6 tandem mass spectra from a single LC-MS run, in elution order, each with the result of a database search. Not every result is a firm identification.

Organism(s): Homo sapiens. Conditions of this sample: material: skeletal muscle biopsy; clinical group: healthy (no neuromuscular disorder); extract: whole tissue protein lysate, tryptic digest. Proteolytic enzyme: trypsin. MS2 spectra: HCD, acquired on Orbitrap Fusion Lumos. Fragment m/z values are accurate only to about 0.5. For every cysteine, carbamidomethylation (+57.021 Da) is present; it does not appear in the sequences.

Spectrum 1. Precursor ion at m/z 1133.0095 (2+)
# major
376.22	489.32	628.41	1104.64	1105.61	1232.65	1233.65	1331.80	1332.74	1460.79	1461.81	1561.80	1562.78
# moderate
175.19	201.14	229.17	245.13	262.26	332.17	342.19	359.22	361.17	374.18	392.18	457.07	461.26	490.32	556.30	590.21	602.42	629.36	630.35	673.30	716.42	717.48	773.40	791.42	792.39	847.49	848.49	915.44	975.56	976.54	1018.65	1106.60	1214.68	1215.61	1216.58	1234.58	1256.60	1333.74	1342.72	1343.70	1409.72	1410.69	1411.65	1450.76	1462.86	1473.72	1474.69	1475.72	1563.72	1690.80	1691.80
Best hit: LSEDEETEVQEQ[Deamidated]MNLLNSR, 40%; LSEDEETEVQEQMNLLNSR via the M+1 peak, 20%; LSEDEETEVQ[Deamidated]EQMNLLNSR, 20%; LSEDEETEVQEQMN[Deamidated]LLNSR, 10%
Peak annotations for the leading candidate: 175.19 y1 | 262.26 y2 | 376.22 y3 | 489.32 y4 | 602.42 y5 | 716.42 y6 | 847.49 y7 | 976.54 y8 | 1105.61 y9 | 1233.65 y10 | 1332.74 y11 | 1461.81 y12 | 1562.78 y13 | 1691.80 y14 | 201.14 b2 | 245.13 y2-NH3 | 359.22 y3-NH3 | 1215.61 y10-H2O | 556.30 b5-H2O | 915.44 b8-H2O | 490.32 y4 M+1 | 717.48 y6 M+1 | 848.49 y7 M+1 | 1106.60 y9 M+1 | 1234.58 y10 M+1 | 1333.74 y11 M+1 | 1462.86 y12 M+1 | 1563.72 y13 M+1

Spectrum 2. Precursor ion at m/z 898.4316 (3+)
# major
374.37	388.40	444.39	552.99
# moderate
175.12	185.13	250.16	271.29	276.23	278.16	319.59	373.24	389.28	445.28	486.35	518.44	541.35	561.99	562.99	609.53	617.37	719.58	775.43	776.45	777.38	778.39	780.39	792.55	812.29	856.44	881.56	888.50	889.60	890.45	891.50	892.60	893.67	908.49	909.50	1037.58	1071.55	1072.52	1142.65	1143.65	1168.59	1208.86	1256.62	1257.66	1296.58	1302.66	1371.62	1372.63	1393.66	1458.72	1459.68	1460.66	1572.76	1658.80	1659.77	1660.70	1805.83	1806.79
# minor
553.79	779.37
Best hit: RSEAPPHIFSISDNAYQYMLTD[Dehydrated]R, 60%; RSEAPPHIFSISDNAYQYMLT[Dehydrated]DR, 25%; other, 15%
These differ only in where the modification sits.
Peak annotations for the leading candidate: 175.12 y1 | 486.35 y4 | 617.37 y5 | 780.39 y6 | 908.49 y7 | 1071.55 y8 | 1142.65 y9 | 1256.62 y10 | 1371.62 y11 | 1458.72 y12 | 1658.80 y14 | 1805.83 y15 | 444.39 b4 | 541.35 b5 | 271.29 b5^2+ | 775.43 b7 | 388.40 b7^2+ | 888.50 b8 | 518.44 b9^2+ | 561.99 b10^2+ | 719.58 b13^2+ | 812.29 b15^2+ | 893.67 b16^2+ | 890.45 y7-H2O | 552.99 b10-H2O^2+ | 609.53 b11-H2O^2+ | 373.24 y3 or b3 | 892.60 p-H2O^3+ | 909.50 y7 M+1 | 1072.52 y8 M+1 | 1257.66 y10 M+1 | 1372.63 y11 M+1 | 1459.68 y12 M+1 | 1659.77 y14 M+1 | 1806.79 y15 M+1

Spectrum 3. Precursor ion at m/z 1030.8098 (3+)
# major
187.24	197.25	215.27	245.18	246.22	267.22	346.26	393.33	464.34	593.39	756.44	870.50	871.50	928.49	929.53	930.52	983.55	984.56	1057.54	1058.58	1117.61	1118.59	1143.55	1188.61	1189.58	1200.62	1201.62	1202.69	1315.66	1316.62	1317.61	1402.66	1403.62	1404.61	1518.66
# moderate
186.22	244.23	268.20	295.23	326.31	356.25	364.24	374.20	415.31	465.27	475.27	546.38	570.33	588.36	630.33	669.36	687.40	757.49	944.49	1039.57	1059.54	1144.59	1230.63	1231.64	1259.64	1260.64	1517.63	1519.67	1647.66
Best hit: LTEDEVEKLMAGQEDSN[Deamidated]GCINYEAFVK, 85%; LTEDEVEKLMAGQEDSNGCIN[Deamidated]YEAFVK, 10%
These differ only in where the modification sits.
Peak annotations for the leading candidate: 246.22 y2 | 393.33 y3 | 464.34 y4 | 593.39 y5 | 756.44 y6 | 870.50 y7 | 983.55 y8 | 1143.55 y9 | 1200.62 y10 | 1315.66 y11 | 1402.66 y12 | 1517.63 y13 | 215.27 b2 | 588.36 b5 | 687.40 b6 | 944.49 b8 | 1057.54 b9 | 1188.61 b10 | 1259.64 b11 | 630.33 b11^2+ | 326.31 b3-H2O | 570.33 b5-H2O | 669.36 b6-H2O | 1039.57 b9-H2O | 187.24 a2 | 197.25 y3^2+ or b2-H2O | 1316.62 y23^2+ or b12 | 465.27 y4 M+1 | 871.50 y7 M+1 | 1144.59 y9 M+1 | 1189.58 b10 M+1

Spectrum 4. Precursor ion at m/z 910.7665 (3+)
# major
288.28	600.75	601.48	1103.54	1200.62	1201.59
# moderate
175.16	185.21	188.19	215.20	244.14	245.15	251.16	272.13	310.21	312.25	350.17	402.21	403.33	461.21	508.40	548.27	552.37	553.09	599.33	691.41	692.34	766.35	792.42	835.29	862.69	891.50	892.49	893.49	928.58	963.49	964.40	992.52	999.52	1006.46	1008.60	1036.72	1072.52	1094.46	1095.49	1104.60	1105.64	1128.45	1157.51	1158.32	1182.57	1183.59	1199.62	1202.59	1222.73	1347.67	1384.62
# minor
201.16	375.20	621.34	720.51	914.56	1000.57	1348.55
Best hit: FSKEEVDQMFAAFPPDVTGNLD[Dehydrated]YK, 80%; other, 20%
Peak annotations: 310.21 y2 | 691.41 y6 | 792.42 y7 | 891.50 y8 | 1103.54 y10 | 552.37 y10^2+ | 1200.62 y11 | 600.75 y11^2+ | 1347.67 y12 | 621.34 b5 | 720.51 b6 | 835.29 b7 | 963.49 b8 | 1094.46 b9 | 766.35 b13^2+ | 1182.57 y11-H2O | 1006.46 y9 or y18^2+ | 892.49 y8 M+1 | 1095.49 b9 M+1 | 1104.60 y10 M+1 | 1201.59 y11 M+1 | 1348.55 y12 M+1

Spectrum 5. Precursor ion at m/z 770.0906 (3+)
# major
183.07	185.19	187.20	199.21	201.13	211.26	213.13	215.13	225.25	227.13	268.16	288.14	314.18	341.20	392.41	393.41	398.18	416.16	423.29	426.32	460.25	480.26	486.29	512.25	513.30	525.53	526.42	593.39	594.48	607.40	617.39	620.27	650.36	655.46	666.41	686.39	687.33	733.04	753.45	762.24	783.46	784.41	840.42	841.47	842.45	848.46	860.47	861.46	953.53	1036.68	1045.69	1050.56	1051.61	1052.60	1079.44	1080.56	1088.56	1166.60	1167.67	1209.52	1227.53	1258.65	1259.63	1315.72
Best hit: GPPVEIGPILAVDPLGPPTSPER, 90%
Peak annotations: 686.39 y6 | 783.46 y7 | 840.42 y8 | 953.53 y9 | 1050.56 y10 | 480.26 b5 | 593.39 b6 | 650.36 b7 | 1258.65 b13 | 860.47 b9 or b18^2+

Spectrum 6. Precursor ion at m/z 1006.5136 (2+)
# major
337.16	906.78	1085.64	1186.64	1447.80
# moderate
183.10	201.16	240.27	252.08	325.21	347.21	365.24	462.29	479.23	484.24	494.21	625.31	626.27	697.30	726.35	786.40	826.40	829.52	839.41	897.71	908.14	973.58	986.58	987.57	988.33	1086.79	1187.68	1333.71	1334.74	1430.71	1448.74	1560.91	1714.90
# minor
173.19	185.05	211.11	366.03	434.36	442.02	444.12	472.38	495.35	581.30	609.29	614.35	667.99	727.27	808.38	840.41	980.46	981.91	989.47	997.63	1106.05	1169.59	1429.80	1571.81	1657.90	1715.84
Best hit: EAPGPINFTVFLTMFGE[Methyl]K, 80%; EAPGPINFTVFLTMFGEK[Methyl], 5%
These differ only in where the modification sits.
Peak annotations for the leading candidate: 347.21 y3 | 494.21 y4 | 625.31 y5 | 726.35 y6 | 839.41 y7 | 986.58 y8 | 1085.64 y9 | 1186.64 y10 | 1333.71 y11 | 1447.80 y12 | 1560.91 y13 | 1657.90 y14 | 829.52 y14^2+ | 1714.90 y15 | 906.78 y16^2+ | 201.16 b2 | 826.40 b8 | 1169.59 y10-NH3 | 1429.80 y12-H2O | 1430.71 y12-NH3 | 897.71 y16-H2O^2+ | 183.10 b2-H2O | 337.16 b4-H2O | 434.36 b5-H2O | 808.38 b8-H2O | 173.19 a2 | 997.63 p-H2O^2+ | 727.27 y6 M+1 | 840.41 y7 M+1 | 987.57 y8 M+1 | 1086.79 y9 M+1 | 1187.68 y10 M+1 | 1334.74 y11 M+1 | 1448.74 y12 M+1 | 1715.84 y15 M+1